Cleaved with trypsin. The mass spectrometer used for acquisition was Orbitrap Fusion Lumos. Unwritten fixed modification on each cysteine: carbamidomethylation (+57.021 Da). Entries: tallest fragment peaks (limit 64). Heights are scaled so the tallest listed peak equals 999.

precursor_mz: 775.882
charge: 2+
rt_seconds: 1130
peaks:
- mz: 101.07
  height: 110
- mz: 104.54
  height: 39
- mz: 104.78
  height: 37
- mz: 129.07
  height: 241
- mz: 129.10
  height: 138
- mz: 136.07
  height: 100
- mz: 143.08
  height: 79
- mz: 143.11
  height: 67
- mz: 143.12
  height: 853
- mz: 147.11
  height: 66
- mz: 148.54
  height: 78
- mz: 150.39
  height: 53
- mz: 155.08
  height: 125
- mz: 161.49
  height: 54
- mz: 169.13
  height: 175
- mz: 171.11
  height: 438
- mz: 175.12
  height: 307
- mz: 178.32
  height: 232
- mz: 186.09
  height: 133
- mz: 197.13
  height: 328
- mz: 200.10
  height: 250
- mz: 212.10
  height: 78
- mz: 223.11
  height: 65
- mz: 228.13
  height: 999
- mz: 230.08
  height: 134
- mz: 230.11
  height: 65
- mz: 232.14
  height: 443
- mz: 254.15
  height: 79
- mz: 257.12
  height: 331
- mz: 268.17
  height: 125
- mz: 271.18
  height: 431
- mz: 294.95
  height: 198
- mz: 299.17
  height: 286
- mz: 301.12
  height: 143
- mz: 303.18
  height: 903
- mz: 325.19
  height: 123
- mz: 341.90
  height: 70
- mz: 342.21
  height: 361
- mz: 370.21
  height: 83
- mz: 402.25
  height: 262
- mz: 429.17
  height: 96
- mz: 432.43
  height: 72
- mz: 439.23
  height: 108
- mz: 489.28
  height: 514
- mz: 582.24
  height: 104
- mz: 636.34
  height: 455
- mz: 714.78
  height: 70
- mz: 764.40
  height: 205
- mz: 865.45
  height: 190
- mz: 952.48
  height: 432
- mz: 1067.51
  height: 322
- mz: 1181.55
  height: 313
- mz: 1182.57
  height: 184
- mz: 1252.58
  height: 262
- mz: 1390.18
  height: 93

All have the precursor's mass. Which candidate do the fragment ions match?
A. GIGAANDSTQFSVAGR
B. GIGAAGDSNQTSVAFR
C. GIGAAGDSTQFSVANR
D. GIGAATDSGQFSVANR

Best fit: A
Matching the b and y ions to the spectrum gives 16 for A, 7 for B, 7 for C and 7 for D.

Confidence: 99%
Matched peaks: 101.07 = immonium Q, 129.07 = internal GA, 143.08 = internal AA, 143.12 = a2, 171.11 = b2, 175.12 = y1, 186.09 = internal AN, 200.10 = internal GAA, 228.13 = b3, 230.08 = internal ND, 230.11 = internal TQ, 232.14 = y2, 257.12 = internal AAN, 271.18 = a4, 299.17 = b4, 301.12 = internal AND, 303.18 = y3, 342.21 = a5, 370.21 = b5, 402.25 = y4, 489.28 = y5, 636.34 = y6, 764.40 = y7, 865.45 = y8, 952.48 = y9, 1067.51 = y10, 1181.55 = y11, 1252.58 = y12